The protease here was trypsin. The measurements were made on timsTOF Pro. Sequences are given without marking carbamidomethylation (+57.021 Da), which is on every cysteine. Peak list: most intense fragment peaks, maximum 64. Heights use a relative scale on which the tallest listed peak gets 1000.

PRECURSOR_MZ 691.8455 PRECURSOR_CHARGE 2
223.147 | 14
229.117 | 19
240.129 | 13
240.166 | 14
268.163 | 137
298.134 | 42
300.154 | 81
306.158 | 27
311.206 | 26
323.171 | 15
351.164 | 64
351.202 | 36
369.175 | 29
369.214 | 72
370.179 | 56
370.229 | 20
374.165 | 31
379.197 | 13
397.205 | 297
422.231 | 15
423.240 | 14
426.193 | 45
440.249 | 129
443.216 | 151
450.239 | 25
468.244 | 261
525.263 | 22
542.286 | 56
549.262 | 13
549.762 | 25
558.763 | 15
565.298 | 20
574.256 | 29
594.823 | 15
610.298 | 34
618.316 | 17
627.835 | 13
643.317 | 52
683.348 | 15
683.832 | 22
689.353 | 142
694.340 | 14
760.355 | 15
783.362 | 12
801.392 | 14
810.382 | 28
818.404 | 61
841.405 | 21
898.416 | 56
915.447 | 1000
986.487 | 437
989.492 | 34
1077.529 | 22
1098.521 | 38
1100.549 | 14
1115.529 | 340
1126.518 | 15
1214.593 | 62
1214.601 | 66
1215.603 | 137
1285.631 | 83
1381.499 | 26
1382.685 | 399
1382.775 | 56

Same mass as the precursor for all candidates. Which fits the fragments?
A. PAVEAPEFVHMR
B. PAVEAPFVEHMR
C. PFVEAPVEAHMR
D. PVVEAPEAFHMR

Selected: A, PAVEAPEFVHMR. The b and y ion matches total 18 for A, 14 for B, 5 for C and 5 for D.

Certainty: 0.99
Fragment assignments: y2 +MR = 306.158, y3 +H = 443.216, y4 +V = 542.286, y5 +F = 689.353, y6 +E = 818.404, y7 +P = 915.447, y8 +A = 986.487, y9 +E = 1115.529, y10 +V = 1214.601, y11 +A = 1285.631, y11(2+) = 643.317, b3 +PAV = 268.163, b4 +E = 397.205, b5 +A = 468.244, b6 +P = 565.298, b7 +E = 694.340, b8 +F = 841.405, b10 +VH = 1077.529, y3-NH3 = 426.193, y4-NH3 = 525.263, y7-NH3 = 898.416, y9-H2O(2+) = 549.262, b4-H2O = 379.197, b5-H2O = 450.239, a4 = 369.214, a5 = 440.249, parent = 1382.685, VE internal = 229.117, AVE internal = 300.154, PEFVH internal = 610.298